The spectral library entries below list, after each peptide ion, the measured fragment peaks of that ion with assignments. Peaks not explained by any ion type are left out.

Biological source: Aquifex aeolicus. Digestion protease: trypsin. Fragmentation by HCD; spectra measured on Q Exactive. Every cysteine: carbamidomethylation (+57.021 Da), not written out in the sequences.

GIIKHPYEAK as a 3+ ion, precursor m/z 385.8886
171.113 214 b(2)
218.150 520 y(2)
304.158 774 y(5)(2+)
329.184 175 y(3)-H2O
347.191 174 y(3)
372.688 356 y(6)(2+)
379.244 123 int(IKH)
390.167 371 int(PYE)
436.736 223 y(7)(2+)
461.206 132 int(PYEA)
493.278 270 y(8)(2+)
510.256 453 y(4)
531.337 779 b(5)-H2O
607.309 999 y(5)
726.355 288 y(6)-H2O
744.368 414 y(6)
Est. probability: 99%

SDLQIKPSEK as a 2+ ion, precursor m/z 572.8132
175.071 118 a(2)
203.066 190 b(2)
242.150 324 int(LQ)
242.187 104 int(IK)
258.145 101 y(2)-H2O
316.150 229 b(3)
406.239 161 y(7)-H2O(2+)
406.731 205 y(7)-NH3(2+)
442.228 235 y(4)-H2O
444.209 379 b(4)
460.240 999 y(4)
471.783 370 y(8)(2+)
529.302 94 y(9)(2+)
557.292 104 b(5)
563.806 138 p-H2O(2+)
588.334 646 y(5)
701.418 543 y(6)
812.449 253 y(7)-NH3
829.478 311 y(7)
942.557 151 y(8)
Est. probability: 99%

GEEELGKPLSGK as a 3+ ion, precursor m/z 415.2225
159.077 777 a(2)
183.149 112 int(PL-CO)
186.124 434 y(2)-H2O
187.071 491 b(2)
201.123 97 int(LS)
204.135 121 y(2)
211.145 54 int(PL)
231.098 166 int(EE-CO)
241.082 200 int(EE-H2O)
251.155 169 y(5)(2+)
259.092 266 int(EE)
291.166 313 y(3)
298.176 60 int(PLS)
299.208 54 int(LGK)
315.203 54 y(6)(2+)
316.114 58 b(3)
343.713 127 y(7)(2+)
400.255 279 y(8)(2+)
404.253 114 y(4)
455.772 210 y(9)-H2O(2+)
464.778 57 y(9)(2+)
465.277 61 y(9)(2+) isotope
483.292 90 y(5)-H2O
501.303 999 y(5)
520.293 453 y(10)-H2O(2+)
529.300 129 y(10)(2+)
584.814 88 y(11)-H2O(2+)
629.400 58 y(6)
686.420 490 y(7)
799.510 197 y(8)
Est. probability: 99%

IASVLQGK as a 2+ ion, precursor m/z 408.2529
157.134 634 a(2)
158.092 71 int(QG-CO)
159.076 54 int(AS)
185.129 372 b(2)
186.087 20 int(QG)
186.123 20 y(2)-H2O
187.108 120 y(2)-NH3
204.134 166 y(2)
240.135 76 int(ASV-H2O)
242.150 134 int(LQ)
254.150 46 b(3)-H2O
258.145 73 int(ASV)
272.161 38 b(3)
299.172 27 int(LQG)
300.193 81 int(SVL)
314.182 132 y(3)-H2O
315.165 157 y(3)-NH3
332.193 278 y(3)
342.705 31 y(7)-H2O(2+)
343.235 34 a(4)
353.218 26 b(4)-H2O
371.230 72 b(4)
428.252 61 y(4)-NH3
445.277 405 y(4)
544.346 128 y(5)
613.369 31 y(6)-H2O
614.355 40 y(6)-NH3
631.378 999 y(6)
684.404 150 y(7)-H2O
702.422 708 y(7)
Est. probability: 99%